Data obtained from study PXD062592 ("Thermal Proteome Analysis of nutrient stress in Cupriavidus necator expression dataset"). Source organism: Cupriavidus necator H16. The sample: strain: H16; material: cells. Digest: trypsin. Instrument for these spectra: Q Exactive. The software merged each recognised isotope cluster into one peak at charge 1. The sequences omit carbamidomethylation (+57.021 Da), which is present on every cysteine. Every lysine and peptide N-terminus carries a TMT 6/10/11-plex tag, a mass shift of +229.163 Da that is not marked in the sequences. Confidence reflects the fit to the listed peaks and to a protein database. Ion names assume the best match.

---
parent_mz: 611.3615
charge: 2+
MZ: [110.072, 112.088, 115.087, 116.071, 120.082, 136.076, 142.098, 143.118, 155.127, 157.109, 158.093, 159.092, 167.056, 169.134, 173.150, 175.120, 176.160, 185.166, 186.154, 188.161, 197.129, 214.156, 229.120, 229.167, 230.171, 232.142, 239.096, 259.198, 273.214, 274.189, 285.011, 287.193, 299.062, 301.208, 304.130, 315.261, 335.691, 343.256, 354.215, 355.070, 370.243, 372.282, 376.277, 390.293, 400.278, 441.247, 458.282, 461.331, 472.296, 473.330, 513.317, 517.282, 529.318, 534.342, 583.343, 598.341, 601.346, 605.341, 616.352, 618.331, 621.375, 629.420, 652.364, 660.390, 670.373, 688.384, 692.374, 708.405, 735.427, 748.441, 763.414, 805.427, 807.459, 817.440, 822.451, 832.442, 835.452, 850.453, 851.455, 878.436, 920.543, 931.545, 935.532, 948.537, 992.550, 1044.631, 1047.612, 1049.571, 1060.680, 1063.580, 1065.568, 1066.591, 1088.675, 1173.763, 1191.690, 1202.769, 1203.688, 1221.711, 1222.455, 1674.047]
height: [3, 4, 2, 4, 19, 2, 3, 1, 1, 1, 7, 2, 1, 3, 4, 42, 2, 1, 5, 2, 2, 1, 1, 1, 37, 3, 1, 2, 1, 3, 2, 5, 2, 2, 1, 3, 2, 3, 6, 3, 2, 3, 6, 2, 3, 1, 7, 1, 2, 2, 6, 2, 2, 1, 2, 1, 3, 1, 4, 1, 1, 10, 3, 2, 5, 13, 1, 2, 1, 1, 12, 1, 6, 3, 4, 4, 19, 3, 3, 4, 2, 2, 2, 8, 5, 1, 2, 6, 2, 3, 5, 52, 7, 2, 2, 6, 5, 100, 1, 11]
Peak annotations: y1 (175.120), cleaved tag (230.171), F immonium (120.082), b6 (835.452), b5 (688.384), b7 (948.537), y1-NH3 (158.093), a6 (807.459), b5-H2O (670.373), b1 (287.193), y7 (822.451), R-NH3 immonium (112.088), b6-H2O (817.440), b2 (400.278), y2 (274.189), a2 (372.282), y3-NH3 (370.243), a5 (660.390), y6 (708.405), b4-H2O (583.343), y8 (935.532), a1 (259.198), a7 (920.543), b8 (1047.612), y5 (621.375), y7-NH3 (805.427), y4 (534.342), y1-H2O (157.109)
Shortlist:
- GLNSSFIVR | almost certain
Calculated monoisotopic mass: 1220.7080 Da
Mass error: +0.4 ppm
Intensity explained: 36%
Bond coverage: 8 of 8
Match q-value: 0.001
Source protein: Large ribosomal subunit protein bL19 (rplS, Q0KD78)
Position in protein: 58-66
Organism: Cupriavidus necator